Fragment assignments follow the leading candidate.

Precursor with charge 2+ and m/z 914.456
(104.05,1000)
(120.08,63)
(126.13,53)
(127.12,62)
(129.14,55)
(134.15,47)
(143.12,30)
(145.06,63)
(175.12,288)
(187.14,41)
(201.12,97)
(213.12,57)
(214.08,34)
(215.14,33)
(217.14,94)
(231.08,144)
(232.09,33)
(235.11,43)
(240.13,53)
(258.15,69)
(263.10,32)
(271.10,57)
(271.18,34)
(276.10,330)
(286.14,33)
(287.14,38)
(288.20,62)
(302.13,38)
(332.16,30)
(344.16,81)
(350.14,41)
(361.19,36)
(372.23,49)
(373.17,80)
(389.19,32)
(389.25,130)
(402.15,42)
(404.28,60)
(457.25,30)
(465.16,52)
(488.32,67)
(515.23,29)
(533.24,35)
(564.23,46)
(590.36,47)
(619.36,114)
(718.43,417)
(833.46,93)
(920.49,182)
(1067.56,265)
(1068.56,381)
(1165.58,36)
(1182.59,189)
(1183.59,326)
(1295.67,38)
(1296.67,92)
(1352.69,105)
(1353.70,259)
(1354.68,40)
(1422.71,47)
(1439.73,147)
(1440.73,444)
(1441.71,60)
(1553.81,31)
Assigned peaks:
* 104.05 = M immonium
* 120.08 = F immonium
* 145.06 = b2
* 175.12 = y1
* 187.14 = TI-CO internal
* 201.12 = IS internal
* 215.14 = TI internal
* 235.11 = FS internal
* 240.13 = ISG-H2O internal
* 258.15 = ISG internal
* 263.10 = DF internal
* 271.18 = y2-NH3
* 276.10 = b3
* 286.14 = GLD internal
* 288.20 = y2
* 302.13 = SDV internal
* 332.16 = MIS internal
* 350.14 = DFS internal
* 361.19 = a4
* 372.23 = y3-NH3
* 373.17 = SGLD internal
* 389.19 = b4
* 389.25 = y3
* 465.16 = DFSD internal
* 488.32 = y4
* 515.23 = b6-H2O
* 533.24 = b6
* 619.36 = y5
* 718.43 = y6
* 833.46 = y7
* 920.49 = y8
* 1067.56 = y9
* 1182.59 = y10
* 1295.67 = y11
* 1352.69 = y12
* 1439.73 = y13
Top hit: SGMISGLDFSDVMVTIR [99%]
PTMs: none
Molecular formula: C78H130N20O26S2
Monoisotopic mass: 1826.8907 Da
Explained intensity: 62%
Protein match: Electrogenic aspartate/glutamate antiporter SLC25A12, mitochondrial (Slc25a12, Q8BH59)
Species: Mus musculus
Order not fixed by the main ion series: S1-G2

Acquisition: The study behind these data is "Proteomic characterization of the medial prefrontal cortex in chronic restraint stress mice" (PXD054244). The sample was obtained from Mus musculus. Sample details: material: medial prefrontal cortex. enzyme=trypsin. MS instrument: Orbitrap Fusion Lumos.